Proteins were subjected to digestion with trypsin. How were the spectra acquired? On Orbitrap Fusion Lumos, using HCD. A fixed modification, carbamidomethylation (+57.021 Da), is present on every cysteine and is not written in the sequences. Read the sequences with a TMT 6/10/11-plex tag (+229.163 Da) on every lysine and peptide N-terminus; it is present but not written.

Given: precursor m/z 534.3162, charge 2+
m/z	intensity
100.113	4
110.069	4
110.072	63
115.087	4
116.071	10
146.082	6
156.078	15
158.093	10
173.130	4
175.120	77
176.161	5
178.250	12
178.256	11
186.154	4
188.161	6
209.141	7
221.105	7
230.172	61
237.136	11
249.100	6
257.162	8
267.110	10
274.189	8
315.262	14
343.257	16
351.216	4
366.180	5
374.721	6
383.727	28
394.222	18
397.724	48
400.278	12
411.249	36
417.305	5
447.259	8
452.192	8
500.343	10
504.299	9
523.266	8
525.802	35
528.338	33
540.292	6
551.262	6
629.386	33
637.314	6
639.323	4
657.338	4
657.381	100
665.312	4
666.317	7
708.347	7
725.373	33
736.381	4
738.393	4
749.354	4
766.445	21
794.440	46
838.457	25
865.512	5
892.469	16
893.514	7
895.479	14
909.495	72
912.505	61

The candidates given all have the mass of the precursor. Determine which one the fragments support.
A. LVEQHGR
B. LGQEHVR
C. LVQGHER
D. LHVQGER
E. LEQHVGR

Best fit: B

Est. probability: 99%
Peak identities:
  175.120 y1
  274.189 y2
  411.249 y3
  540.292 y4
  725.373 y6
  343.257 b1
  400.278 b2
  528.338 b3
  657.381 b4
  794.440 b5
  397.724 b5²⁺
  893.514 b6
  447.259 b6²⁺
  158.093 y1-NH3
  257.162 y2-NH3
  394.222 y3-NH3
  523.266 y4-NH3
  708.347 y6-NH3
  315.262 a1
  500.343 a3
  629.386 a4
  766.445 a5
  865.512 a6
  525.802 precursor-NH3²⁺
  209.141 int. HV-CO
  237.136 int. HV
  249.100 int. EH-H2O
  267.110 int. EH
  366.180 int. EHV
  452.192 int. GQEH
  110.072 imm. H
  230.172 intact tag